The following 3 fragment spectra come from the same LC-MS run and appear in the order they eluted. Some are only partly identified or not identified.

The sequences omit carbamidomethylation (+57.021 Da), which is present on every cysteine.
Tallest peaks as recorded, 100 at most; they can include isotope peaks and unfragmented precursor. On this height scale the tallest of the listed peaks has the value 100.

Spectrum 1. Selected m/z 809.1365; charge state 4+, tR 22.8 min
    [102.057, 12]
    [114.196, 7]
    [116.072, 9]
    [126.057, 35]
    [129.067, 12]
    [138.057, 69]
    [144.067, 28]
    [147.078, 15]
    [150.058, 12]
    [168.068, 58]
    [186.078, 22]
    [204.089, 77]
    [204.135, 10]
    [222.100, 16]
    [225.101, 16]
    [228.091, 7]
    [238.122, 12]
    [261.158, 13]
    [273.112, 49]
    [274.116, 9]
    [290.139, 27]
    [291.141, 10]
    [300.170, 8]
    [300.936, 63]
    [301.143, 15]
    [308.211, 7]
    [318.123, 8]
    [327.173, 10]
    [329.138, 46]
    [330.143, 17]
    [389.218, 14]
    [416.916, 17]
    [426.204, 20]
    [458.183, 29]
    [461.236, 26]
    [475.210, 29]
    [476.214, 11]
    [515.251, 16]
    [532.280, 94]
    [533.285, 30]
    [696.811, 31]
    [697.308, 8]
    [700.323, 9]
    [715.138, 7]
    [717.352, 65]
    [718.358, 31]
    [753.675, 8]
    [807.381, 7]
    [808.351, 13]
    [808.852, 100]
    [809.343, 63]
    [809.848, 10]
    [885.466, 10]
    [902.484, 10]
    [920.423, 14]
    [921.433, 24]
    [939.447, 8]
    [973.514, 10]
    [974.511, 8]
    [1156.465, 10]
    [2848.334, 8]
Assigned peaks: no ion series assigned
Proposed sequence: no reliable match
Precursor neutral mass: 3232.517 Da

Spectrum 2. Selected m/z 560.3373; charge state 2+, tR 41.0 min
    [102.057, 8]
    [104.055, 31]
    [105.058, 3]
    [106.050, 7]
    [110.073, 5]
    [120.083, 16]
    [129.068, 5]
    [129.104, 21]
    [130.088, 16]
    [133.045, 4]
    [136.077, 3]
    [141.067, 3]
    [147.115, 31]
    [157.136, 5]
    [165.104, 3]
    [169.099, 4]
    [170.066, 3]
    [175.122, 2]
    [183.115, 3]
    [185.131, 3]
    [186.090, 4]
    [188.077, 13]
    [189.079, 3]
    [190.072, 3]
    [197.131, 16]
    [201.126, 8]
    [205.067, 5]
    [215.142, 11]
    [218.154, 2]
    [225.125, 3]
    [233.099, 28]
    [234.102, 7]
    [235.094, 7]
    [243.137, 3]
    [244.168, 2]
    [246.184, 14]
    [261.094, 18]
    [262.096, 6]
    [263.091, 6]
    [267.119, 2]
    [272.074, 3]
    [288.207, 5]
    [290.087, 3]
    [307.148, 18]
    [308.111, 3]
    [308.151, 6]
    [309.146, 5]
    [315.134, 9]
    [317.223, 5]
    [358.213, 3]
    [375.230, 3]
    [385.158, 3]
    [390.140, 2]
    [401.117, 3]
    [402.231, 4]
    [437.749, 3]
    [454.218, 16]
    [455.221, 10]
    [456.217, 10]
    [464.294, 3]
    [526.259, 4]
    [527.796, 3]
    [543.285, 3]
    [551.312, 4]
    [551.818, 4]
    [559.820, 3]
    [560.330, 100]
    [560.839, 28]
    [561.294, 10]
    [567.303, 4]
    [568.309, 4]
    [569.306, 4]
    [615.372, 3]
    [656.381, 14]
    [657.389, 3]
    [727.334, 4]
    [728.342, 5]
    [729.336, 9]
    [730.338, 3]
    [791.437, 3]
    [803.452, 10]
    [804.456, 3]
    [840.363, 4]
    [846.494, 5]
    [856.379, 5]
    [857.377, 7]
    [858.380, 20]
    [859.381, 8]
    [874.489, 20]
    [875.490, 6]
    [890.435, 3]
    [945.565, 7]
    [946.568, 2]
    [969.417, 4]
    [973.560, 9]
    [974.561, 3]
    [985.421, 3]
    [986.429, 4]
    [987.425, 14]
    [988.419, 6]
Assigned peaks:
ion	m/z
y1+ +K	147.115
y2+ +V	246.184
y3+ +A	317.223
y4+ +F	464.294
b6+	656.381
b7+ +F	803.452
b7++	402.231
b8+ +A	874.489
b8++	437.749
b9+ +V	973.560
y1-H2O+	129.104
y1-NH3+	130.088
a8+	846.494
a9+	945.565
imm E	102.057
imm F	120.083
b6+ 13C	657.389
b7+ 13C	804.456
b8+ 13C	875.490
a9+ 13C	946.568
b9+ 13C	974.561
Proposed sequence: RVSAIEFAVK [more likely than not]
Precursor neutral mass: 1118.660 Da
Looks chimeric with: MEECIFCK (2+), giving b2+ 261.094, y2+ 307.148, b3+ 390.140, y3+ 454.218, y4+ 567.303, y5+ 727.334, y6+ 856.379, y7+ 985.421

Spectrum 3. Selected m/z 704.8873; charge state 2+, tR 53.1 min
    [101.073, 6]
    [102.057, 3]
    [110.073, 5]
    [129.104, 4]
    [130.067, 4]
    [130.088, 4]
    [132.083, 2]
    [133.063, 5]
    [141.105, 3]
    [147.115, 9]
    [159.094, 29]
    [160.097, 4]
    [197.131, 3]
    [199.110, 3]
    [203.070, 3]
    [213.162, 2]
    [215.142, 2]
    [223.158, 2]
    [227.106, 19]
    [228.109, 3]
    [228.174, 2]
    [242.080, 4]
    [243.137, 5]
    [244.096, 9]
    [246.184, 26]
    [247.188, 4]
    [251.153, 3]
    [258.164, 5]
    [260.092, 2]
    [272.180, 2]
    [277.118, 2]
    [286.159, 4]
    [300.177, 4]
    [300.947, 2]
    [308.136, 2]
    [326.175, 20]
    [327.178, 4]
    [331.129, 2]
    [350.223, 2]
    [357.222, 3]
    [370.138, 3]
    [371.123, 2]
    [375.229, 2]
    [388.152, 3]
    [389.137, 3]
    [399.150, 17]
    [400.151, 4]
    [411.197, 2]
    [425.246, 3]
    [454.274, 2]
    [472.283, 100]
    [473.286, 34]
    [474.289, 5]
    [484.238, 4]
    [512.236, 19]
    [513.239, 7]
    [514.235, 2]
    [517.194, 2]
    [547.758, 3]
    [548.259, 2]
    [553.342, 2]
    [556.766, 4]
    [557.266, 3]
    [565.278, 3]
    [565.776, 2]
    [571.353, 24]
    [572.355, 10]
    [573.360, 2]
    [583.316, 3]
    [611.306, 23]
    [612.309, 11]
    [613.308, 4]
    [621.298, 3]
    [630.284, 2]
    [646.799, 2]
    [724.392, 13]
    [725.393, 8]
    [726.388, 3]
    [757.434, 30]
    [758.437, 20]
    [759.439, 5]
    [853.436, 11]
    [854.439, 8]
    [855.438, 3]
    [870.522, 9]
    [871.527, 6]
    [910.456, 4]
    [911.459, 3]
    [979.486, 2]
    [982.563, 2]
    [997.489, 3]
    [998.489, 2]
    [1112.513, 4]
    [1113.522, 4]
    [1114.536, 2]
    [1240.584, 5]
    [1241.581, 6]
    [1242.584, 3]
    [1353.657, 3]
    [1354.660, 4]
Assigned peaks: no ion series assigned
Proposed sequence: none found
Precursor neutral mass: 1407.760 Da

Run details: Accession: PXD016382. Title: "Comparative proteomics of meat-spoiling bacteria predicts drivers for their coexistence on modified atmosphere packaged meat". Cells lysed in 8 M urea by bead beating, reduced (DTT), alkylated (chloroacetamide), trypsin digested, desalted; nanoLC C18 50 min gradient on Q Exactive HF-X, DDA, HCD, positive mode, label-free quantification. Recorded for this sample: material: bacterial cells; medium: meat simulation medium; time: exponential growth phase. Cleaved with trypsin. Instrument and fragmentation method: Q Exactive HF-X, HCD.